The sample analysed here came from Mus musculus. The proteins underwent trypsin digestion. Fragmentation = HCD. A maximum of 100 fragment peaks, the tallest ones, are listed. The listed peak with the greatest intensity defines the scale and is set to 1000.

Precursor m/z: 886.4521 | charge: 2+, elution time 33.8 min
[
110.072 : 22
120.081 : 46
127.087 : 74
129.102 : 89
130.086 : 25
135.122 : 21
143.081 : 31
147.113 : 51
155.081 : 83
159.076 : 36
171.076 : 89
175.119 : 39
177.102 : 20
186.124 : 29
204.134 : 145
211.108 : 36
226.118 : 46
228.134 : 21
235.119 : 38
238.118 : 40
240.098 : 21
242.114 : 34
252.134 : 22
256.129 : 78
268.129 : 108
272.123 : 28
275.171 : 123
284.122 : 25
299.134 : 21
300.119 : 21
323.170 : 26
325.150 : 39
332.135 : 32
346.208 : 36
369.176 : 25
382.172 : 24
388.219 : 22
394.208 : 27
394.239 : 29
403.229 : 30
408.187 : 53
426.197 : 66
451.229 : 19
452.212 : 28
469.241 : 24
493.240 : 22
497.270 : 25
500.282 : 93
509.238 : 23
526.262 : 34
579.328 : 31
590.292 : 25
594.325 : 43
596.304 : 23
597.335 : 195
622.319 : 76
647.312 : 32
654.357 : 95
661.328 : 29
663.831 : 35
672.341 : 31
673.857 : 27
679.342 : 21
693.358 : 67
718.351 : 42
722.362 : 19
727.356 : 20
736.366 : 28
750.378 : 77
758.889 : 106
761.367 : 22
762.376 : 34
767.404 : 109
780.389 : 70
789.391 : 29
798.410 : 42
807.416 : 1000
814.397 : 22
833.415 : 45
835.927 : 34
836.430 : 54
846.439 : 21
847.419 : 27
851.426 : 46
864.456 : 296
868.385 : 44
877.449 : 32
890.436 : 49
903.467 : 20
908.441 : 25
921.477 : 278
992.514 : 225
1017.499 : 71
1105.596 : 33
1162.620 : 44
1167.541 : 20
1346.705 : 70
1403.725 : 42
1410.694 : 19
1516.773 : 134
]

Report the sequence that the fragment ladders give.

At charge 2+, a precursor m/z of 886.4521 gives a neutral mass of 1770.890 Da.

We read the y series from the C-terminus, starting from water plus a proton (19.018):
y1 147.113: +128.095 = K
y2 204.134: +57.021 = G
y3 275.171: +71.037 = A
y4 346.208: +71.037 = A
y5 403.229: +57.021 = G
y6 500.282: +97.053 = P
y7 597.335: +97.053 = P
y8 654.357: +57.022 = G
y9 767.404: +113.047 = P(+15.99)
y10 864.456: +97.052 = P
y11 921.477: +57.021 = G
y12 992.514: +71.037 = A
y13 1105.596: +113.082 = L/I
y14 1162.620: +57.024 = G
y16 1346.705: +184.085 = a gap that could be P + S
y17 1403.725: +57.020 = G
y18 1516.773: +113.048 = P(+15.99)
Beyond the last y ion, up to the whole peptide (MH+): 255.12 = a stretch of undetermined residues

b ions: N-terminus first, starting mass one proton (1.007):
b2 159.076: +158.069 = a gap that could be A + S, or G + T
b3 256.129: +97.053 = P
b4 369.176: +113.047 = P(+15.99)
b5 426.197: +57.021 = G
b? 780.389: +354.192 = a stretch of undetermined residues
b? 851.426: +71.037 = A
b? 908.441: +57.015 = G

These steps get as far as <158.069>PP[Oxidation]G<184.085>GLAGPP[Oxidation]GPPGAAGK, leaving the gaps open. Read L as L or I.

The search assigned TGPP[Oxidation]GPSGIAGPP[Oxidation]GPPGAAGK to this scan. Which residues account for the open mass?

The gap of 158.069 is TG, calculated 158.069.
The gap of 184.085 is PS, calculated 184.085.
Calculated mass 1770.890 Da; observed 1770.890 Da.

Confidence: 0.90
Explained peaks: int GP-CO (127.087); y1-H2O (129.102); y1-NH3 (130.086); int AA (143.081); y1 (147.113); int GP (155.081); b2 (159.076); int P[Oxidation]G (171.076); y2-H2O (186.124); y2 (204.134); int PP[Oxidation] (211.108); int AGP (226.118); a3 (228.134); b3-H2O (238.118); int GPS (242.114); int GPP (252.134); b3 (256.129); int GPP[Oxidation] (268.129); y3 (275.171); int GPSG (299.134); int PPGA (323.170); int GPP[Oxidation]G (325.150); y4 (346.208); b4 (369.176); int PPGAA (394.208); y5 (403.229); b5-H2O (408.187); b5 (426.197); int PPGAAG (451.229); int PP[Oxidation]GPS (452.212); int P[Oxidation]GPPGA (493.240); y6 (500.282); int PP[Oxidation]GPSG (509.238); y7 (597.335); y8 (654.357); y16++ (673.857); y17-H2O++ (693.358); y9-NH3 (750.378); y18++ (758.889); b9-H2O (762.376); y9 (767.404); b9 (780.389); y19-H2O++ (798.410); y19++ (807.416); b10-H2O (833.415); y20++ (835.927); y20++ M+1 (836.430); b10 (851.426); y10 (864.456); parent-H2O++ (877.449); b11-H2O (890.436); b11 (908.441); y11 (921.477); y12 (992.514); y13 (1105.596); y14 (1162.620); y16 (1346.705); y17 (1403.725); y18 (1516.773)